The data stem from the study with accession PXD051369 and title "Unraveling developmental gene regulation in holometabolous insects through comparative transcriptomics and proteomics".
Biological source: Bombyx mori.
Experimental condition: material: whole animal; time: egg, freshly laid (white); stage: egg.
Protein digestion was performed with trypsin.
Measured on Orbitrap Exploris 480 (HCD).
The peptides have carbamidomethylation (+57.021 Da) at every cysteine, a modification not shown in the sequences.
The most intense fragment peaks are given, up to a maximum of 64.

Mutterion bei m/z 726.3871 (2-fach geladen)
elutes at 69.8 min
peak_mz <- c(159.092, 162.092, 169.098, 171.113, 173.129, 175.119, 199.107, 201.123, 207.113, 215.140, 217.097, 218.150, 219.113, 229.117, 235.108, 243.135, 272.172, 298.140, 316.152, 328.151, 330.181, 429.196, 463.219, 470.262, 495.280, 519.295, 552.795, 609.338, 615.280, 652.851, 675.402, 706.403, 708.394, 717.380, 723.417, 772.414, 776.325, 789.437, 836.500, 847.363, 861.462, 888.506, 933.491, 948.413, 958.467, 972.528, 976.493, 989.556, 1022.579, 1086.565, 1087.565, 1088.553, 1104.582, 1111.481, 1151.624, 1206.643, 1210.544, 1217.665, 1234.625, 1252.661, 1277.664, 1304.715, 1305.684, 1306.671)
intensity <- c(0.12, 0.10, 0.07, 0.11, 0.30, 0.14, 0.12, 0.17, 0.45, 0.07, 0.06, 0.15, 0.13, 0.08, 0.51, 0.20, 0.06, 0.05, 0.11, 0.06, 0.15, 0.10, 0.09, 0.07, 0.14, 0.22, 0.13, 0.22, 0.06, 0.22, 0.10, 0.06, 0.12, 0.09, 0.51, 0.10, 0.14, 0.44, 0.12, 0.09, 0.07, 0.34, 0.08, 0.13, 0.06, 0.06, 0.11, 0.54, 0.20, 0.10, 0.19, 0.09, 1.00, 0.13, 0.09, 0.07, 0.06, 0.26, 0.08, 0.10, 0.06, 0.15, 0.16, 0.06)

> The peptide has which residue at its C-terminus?
That is lysine (K).

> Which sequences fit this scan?
FSIDTVNRPGFAK
Probability correct: 0.99

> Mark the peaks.
m/z 201.123: y(2)-NH3
m/z 207.113: a(2)
m/z 217.097: b(2)-H2O
m/z 218.150: y(2)
m/z 219.113: internal-FA
m/z 229.117: internal-ID
m/z 235.108: b(2)
m/z 298.140: internal-SID-H2O
m/z 316.152: internal-SID
m/z 330.181: b(3)-H2O
m/z 463.219: b(4)
m/z 495.280: y(9)++
m/z 519.295: y(5)
m/z 552.795: y(10)++
m/z 609.338: y(11)++
m/z 652.851: y(12)++
m/z 675.402: y(6)
m/z 717.380: precursor-H2O++
m/z 772.414: y(7)-NH3
m/z 789.437: y(7)
m/z 888.506: y(8)
m/z 933.491: b(8)
m/z 972.528: y(9)-NH3
m/z 989.556: y(9)
m/z 1086.565: y(10)-H2O
m/z 1087.565: b(10)
m/z 1104.582: y(10)
m/z 1217.665: y(11)
m/z 1234.625: b(11)

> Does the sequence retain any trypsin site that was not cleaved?
Zero missed sites.

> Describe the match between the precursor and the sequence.
m/z (calc) = 726.3857; error = +1.9 ppm.